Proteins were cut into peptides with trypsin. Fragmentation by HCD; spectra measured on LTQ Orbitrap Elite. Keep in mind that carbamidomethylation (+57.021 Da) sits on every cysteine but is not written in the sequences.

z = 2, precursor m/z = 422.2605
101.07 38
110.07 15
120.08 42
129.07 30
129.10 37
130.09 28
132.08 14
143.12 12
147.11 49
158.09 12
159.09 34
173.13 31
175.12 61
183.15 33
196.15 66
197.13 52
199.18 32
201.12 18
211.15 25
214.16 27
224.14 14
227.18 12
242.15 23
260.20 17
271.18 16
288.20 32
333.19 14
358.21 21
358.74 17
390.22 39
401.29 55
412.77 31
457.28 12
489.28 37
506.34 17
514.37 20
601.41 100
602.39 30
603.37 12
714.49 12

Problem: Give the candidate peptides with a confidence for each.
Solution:
1) AGLLVGWK (near certain)

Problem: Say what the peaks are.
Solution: 147.11 -> y1; 333.19 -> y2; 390.22 -> y3; 489.28 -> y4; 129.07 -> b2; 242.15 -> b3; 129.10 -> y1-H2O; 130.09 -> y1-NH3; 224.14 -> b3-H2O; 101.07 -> a2; 214.16 -> a3; 159.09 -> immonium W